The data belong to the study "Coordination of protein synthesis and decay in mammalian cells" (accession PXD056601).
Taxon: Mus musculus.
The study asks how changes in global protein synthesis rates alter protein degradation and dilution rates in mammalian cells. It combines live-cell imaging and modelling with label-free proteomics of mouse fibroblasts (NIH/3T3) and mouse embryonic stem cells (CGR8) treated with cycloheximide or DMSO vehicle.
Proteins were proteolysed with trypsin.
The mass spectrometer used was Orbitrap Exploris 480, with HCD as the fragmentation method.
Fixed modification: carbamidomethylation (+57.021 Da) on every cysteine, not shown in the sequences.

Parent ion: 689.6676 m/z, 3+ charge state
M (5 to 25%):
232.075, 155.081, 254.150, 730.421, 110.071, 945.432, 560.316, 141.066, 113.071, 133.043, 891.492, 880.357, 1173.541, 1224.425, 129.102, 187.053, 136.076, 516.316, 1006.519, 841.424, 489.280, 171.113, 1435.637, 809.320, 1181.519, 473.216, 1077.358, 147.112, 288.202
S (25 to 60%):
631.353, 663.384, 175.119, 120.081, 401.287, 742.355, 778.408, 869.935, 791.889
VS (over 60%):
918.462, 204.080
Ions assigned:
y1: 175.119
y2: 288.202
y3: 401.287
y4: 516.316
y5: 663.384
y6: 778.408
y7: 891.492
y8: 1006.519
y13++: 742.355
y14++: 791.889
y15++: 841.424
y16++: 869.935
y17++: 918.462
b2: 232.075
a1: 133.043
a2: 204.080
int PG: 155.081
int PGV: 254.150
immonium F: 120.081
Proposed peptides:
1. CAPGVVGPTEADIDFDIIR with a sodium ion in place of a proton (+21.982 Da) (unlocalised) (strong, 90%)
Source protein: Filamin-A (Flna, Q8BTM8) | Location: 810-828 | Taxon: Mus musculus